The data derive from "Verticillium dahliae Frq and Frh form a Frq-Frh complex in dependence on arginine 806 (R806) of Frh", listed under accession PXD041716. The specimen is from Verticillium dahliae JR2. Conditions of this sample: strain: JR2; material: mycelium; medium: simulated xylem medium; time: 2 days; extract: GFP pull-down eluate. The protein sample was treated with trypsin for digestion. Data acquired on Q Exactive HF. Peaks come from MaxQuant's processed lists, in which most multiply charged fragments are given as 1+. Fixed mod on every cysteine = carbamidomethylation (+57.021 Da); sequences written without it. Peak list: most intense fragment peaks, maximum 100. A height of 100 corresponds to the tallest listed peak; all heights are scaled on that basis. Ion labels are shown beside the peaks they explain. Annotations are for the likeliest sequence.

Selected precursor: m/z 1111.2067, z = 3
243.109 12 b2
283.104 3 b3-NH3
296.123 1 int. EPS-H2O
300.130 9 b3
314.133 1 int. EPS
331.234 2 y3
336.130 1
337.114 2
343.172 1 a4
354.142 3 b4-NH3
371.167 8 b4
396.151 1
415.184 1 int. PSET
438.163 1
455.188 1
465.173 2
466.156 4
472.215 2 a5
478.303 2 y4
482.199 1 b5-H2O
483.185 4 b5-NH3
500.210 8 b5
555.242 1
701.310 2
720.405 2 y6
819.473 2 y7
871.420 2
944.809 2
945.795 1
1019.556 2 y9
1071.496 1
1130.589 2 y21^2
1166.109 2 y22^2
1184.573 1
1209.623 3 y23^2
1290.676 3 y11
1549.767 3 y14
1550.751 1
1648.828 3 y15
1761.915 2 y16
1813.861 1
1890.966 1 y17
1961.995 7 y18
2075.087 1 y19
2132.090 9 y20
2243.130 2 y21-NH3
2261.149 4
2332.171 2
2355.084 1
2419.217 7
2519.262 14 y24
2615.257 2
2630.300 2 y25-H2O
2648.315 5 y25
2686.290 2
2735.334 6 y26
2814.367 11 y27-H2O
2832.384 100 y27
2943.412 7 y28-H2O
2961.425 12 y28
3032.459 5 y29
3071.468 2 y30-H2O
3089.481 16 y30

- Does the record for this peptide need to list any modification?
  No modifications to list.

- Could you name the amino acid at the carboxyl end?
  K, lysine.

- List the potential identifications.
  NQGAEPSETSAQGIAEIVSGDRDAEVNQFLAK
Est. probability: 99%
Alternative assignments: none in contention

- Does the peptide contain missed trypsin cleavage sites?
  Yes, 1; the enzyme did not cut after R22.

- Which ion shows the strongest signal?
  m/z 2832.384, ion y27, the last 27 residues (PSETSAQGIAEIVSGDRDAEVNQFLAK), charge 1+.